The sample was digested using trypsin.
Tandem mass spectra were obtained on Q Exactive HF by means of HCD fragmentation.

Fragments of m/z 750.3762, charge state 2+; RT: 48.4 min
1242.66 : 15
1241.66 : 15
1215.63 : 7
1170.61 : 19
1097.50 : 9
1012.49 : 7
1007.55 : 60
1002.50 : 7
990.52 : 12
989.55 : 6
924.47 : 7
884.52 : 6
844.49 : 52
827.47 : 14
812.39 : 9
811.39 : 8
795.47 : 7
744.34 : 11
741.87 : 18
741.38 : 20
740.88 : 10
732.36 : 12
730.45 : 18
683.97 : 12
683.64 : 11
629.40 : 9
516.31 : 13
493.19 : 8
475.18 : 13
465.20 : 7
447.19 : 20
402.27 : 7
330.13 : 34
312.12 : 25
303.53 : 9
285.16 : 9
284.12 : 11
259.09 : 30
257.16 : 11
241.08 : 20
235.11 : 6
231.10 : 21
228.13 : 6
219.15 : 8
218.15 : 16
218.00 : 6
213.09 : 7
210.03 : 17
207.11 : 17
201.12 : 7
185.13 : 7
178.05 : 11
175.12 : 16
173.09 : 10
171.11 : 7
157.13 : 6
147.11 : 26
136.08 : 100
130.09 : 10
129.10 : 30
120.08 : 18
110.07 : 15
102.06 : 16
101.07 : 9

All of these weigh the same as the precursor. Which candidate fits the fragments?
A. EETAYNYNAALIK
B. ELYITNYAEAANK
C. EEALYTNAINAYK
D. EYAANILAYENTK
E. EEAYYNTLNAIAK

Option: E; peptide: EEAYYNTLNAIAK. Matches among the b and y ions: 4 for A, 2 for B, 5 for C, 1 for D and 13 for E.

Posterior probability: 0.99
Assignments:
* 102.06 = a1
* 129.10 = y1-H2O
* 130.09 = y1-NH3
* 136.08 = immonium Y
* 147.11 = y1
* 157.13 = internal-AI-CO
* 185.13 = internal-AI
* 201.12 = y2-NH3
* 207.11 = internal-AY-CO
* 218.15 = y2
* 228.13 = internal-LN
* 231.10 = a2
* 235.11 = internal-AY
* 241.08 = b2-H2O
* 259.09 = b2
* 312.12 = b3-H2O
* 330.13 = b3
* 402.27 = y4
* 465.20 = a4
* 475.18 = b4-H2O
* 493.19 = b4
* 516.31 = y5
* 629.40 = y6
* 730.45 = y7
* 827.47 = y8-NH3
* 844.49 = y8
* 989.55 = y9-H2O
* 1007.55 = y9
* 1170.61 = y10
* 1241.66 = y11
* 1242.66 = y11 13C